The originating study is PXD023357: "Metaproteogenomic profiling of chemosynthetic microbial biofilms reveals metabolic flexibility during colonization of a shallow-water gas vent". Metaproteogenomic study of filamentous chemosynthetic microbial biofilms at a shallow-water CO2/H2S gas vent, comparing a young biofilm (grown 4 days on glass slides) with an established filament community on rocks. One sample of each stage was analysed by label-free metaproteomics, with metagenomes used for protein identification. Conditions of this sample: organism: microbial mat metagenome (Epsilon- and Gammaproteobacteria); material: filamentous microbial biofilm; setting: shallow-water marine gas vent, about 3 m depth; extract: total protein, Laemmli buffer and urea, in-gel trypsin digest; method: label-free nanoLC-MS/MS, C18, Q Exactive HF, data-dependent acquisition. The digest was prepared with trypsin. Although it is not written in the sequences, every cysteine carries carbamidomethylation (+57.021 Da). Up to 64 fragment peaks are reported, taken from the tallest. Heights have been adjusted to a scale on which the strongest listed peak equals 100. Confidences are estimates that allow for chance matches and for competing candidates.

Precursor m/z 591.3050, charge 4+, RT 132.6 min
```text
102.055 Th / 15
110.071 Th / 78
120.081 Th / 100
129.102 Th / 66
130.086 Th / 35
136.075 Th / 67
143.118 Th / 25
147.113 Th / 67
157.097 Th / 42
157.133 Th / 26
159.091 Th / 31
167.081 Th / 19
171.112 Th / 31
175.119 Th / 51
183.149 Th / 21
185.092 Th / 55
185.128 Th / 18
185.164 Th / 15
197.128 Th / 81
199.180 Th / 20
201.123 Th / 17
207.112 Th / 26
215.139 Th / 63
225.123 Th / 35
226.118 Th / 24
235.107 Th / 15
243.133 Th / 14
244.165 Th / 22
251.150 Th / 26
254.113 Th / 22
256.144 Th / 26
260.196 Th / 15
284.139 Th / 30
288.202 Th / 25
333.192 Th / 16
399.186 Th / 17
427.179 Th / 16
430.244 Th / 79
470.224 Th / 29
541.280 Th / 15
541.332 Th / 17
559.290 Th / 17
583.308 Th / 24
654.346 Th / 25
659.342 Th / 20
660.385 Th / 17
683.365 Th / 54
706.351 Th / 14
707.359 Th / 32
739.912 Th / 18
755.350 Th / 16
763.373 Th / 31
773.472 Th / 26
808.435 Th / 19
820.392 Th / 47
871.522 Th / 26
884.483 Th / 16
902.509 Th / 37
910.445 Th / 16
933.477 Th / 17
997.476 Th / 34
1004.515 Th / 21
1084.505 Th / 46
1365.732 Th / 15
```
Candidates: {"EIGTSCVHLPQTHELIQLMR": 0.90}
Formula: C101H168N30O31S2; Theoretical neutral mass: 2361.1933 Da; Precursor error: -1.0 ppm; Explained intensity: 28%; Order not fixed by the main ion series: E1-I2, G3-V7, P10-H13, I16-M19
Fragment annotation: 102.06 a1, 110.07 imm. H, 175.12 y1, 215.14 a2, 225.12 b2-H2O, 243.13 b2, 470.22 b5-H2O, 660.39 y5, 683.37 y11²⁺, 706.35 internal PQTHEL, 707.36 y18³⁺, 739.91 y12²⁺, 773.47 y6, 808.44 y13²⁺, 902.51 y7, 997.48 b9, 1365.73 y11